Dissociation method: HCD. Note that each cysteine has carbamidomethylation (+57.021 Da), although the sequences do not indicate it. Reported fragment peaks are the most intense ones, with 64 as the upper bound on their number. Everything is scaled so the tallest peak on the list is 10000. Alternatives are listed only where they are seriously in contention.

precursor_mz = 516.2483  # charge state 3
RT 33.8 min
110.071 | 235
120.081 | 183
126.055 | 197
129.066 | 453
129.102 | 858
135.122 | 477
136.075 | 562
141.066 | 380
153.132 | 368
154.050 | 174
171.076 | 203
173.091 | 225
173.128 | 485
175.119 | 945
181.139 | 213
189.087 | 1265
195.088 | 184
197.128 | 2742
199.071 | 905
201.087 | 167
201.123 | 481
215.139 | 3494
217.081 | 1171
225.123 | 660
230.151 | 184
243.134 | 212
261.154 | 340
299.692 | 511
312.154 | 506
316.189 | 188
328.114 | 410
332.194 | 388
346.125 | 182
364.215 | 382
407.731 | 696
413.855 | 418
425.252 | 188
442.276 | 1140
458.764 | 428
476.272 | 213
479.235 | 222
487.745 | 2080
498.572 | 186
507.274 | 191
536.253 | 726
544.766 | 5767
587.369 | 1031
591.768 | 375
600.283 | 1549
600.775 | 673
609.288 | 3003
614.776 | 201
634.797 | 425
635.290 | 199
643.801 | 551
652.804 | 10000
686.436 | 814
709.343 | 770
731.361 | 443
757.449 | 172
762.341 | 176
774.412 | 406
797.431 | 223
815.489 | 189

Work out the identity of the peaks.
175.12 = y1, 442.28 = y4, 299.69 = y5++, 364.22 = y6++, 407.73 = y7++, 487.75 = y8++, 544.77 = y9++, 609.29 = y10++, 652.80 = y11++, 709.34 = y12++, 243.13 = b2, 425.25 = y4-NH3, 797.43 = y7-NH3, 479.24 = y8-NH3++, 536.25 = y9-NH3++, 600.28 = y10-H2O++, 600.78 = y10-NH3++, 643.80 = y11-H2O++, 225.12 = b2-H2O, 312.15 = b3-H2O, 215.14 = a2, 173.13 = LS-CO internal, 189.09 = SE-CO internal, 199.07 = SE-H2O internal, 201.12 = LS internal, 217.08 = SE internal

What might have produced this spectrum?
ELSENCSERPGLR - 99%

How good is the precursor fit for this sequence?
Calculated m/z: 516.2475; error: +1.6 ppm.